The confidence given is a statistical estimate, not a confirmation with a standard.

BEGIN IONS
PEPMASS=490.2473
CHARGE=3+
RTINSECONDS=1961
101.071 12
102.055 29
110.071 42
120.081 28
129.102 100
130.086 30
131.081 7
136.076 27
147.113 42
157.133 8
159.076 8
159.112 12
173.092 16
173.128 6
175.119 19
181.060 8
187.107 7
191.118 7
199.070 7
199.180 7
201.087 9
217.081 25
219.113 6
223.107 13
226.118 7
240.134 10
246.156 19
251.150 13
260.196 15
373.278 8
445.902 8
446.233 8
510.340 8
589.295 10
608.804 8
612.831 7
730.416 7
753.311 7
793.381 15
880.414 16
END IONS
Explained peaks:
147.11 y(1)
260.20 y(2)
373.28 y(3)
510.34 y(4)
612.83 y(10)^2+
129.10 y(1)-H2O
130.09 y(1)-NH3
217.08 a(2)
101.07 imm Q
102.06 imm E
110.07 imm H
First choice: DEKAEEEQHLLK, good
Modifications: none
Molecular formula: C62H101N17O24
Calculated monoisotopic mass: 1467.7205 Da
Precursor mass error: -0.3 ppm
Share of listed intensity explained: 50%
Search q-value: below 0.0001
Measured neutral mass: 1467.720 Da

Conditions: Organism of origin: Drosophila melanogaster. enzyme=trypsin. Peptides were fragmented with HCD and the spectra were recorded on Q Exactive.